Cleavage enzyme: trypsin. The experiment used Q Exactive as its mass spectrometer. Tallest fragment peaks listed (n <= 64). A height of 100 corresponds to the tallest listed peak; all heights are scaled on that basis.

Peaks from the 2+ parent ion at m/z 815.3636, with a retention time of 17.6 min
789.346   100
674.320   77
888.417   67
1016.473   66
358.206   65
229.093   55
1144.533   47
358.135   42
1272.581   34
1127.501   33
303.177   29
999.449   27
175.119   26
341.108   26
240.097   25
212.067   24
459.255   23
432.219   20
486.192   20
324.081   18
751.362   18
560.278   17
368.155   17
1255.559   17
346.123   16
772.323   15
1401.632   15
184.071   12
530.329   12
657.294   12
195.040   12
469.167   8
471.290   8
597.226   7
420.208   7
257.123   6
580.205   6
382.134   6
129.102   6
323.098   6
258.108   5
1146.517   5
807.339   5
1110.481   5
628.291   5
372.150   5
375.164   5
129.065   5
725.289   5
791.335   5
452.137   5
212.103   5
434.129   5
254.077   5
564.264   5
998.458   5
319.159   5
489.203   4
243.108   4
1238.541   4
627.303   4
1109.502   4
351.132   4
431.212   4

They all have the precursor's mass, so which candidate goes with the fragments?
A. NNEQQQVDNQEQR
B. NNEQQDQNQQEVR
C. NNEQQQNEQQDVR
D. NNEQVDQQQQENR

A, peptide NNEQQQVDNQEQR.

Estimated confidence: 99%
Ion assignments:
* 789.35 = y(6)+
* 674.32 = y(5)+
* 888.42 = y(7)+
* 1016.47 = y(8)+
* 229.09 = b(2)+
* 1144.53 = y(9)+
* 358.14 = b(3)+
* 1272.58 = y(10)+
* 1127.50 = y(9)-NH3+
* 303.18 = y(2)+
* 999.45 = y(8)-NH3+
* 175.12 = y(1)+
* 341.11 = b(3)-NH3+
* 240.10 = EQ-H2O internal
* 212.07 = b(2)-NH3+
* 432.22 = y(3)+
* 486.19 = b(4)+
* 560.28 = y(4)+
* 1255.56 = y(10)-NH3+
* 772.32 = y(6)-NH3+
* 1401.63 = y(11)+
* 657.29 = y(5)-NH3+
* 469.17 = b(4)-NH3+
* 597.23 = b(5)-NH3+
* 257.12 = QQ internal
* 258.11 = EQ internal
* 628.29 = y(10)-NH3++
* 372.15 = NEQ internal
* 725.29 = b(6)-NH3+
* 998.46 = y(8)-H2O+
* 243.11 = NQ internal